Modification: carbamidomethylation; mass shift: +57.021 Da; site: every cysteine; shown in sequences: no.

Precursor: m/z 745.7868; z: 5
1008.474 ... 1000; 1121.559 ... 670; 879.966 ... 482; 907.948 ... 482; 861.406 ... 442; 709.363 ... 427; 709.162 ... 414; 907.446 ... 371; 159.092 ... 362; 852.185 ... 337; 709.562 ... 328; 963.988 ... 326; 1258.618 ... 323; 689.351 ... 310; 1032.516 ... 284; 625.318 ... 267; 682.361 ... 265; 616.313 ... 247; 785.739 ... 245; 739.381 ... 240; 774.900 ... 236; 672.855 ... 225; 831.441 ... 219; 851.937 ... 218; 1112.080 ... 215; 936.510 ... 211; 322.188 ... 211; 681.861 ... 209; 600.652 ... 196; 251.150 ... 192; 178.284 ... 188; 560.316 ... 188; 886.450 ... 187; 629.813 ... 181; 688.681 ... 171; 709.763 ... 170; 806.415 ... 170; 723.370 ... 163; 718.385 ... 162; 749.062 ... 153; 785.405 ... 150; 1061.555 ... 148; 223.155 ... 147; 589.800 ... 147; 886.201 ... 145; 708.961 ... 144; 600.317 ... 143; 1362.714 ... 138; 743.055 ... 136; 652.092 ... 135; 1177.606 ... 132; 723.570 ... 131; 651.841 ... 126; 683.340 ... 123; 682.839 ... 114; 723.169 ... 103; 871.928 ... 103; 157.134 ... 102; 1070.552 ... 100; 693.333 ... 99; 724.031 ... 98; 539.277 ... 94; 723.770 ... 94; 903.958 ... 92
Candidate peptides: {"LAHQERPTAGSTLWLHLAENQLHLFDGETGQRV": "almost certain"}
PTMs: none
Molecular formula: C164H254N50O50
Monoisotopic mass: 3723.8870 Da
Explained intensity: 70%
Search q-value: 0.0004
Protein match: sn-glycerol-3-phosphate import ATP-binding protein UgpC (ugpC, P10907)
Location: 324-356
Organism: Escherichia coli
Measured neutral mass: 3723.898 Da
Order not fixed by the main ion series: Q4-G10, S11-T12, E19-Q21, D26-E28, T29-V33
Annotation: a2 at 157.13 | immonium W at 159.09 | internal-LH-28 at 223.16 | internal-LH at 251.15 | b3 at 322.19 | y5 at 560.32 | b16^3 at 600.32 | b16^3 M+1 at 600.65 | b12-18^2 at 616.31 | b12^2 at 625.32 | y11^2 at 629.81 | b13-18^2 at 672.86 | b13^2 at 681.86 | b13^2 M+1 at 682.36 | y18^3 at 688.68 | y31^5 at 708.96 | y31^5 M+1 at 709.16 | y31^5 M+2 at 709.36 | y31^5 M+3 at 709.56 | y32^5 at 723.17 | y32^5 M+1 at 723.37 | y32^5 M+2 at 723.57 | y32^5 M+3 at 723.77 | b14^2 at 774.90 | b21^3 at 785.41 | b21^3 M+1 at 785.74 | b15^2 at 831.44 | y8 at 861.41 | y15^2 at 871.93 | y16^2 at 907.45 | y16^2 M+1 at 907.95 | y17^2 at 963.99 | y9 at 1008.47 | y18^2 at 1032.52 | b10 at 1061.56 | y10 at 1121.56 | b21^2 at 1177.61 | y11 at 1258.62 | b13 at 1362.71

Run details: The biological material was derived from Escherichia coli. The sample: run type: fraction series; strain: K12; material: affinity pull-down eluate from cell lysate; genotype: SPA-tagged nusG; treatment: anti-FLAG pull-down, bait NusG; extract: sulfo-SDA crosslinked tryptic peptides, peptide size exclusion fraction; fraction: SEC fraction 06. The proteins underwent trypsin digestion. The measurements were made on Orbitrap Fusion Lumos.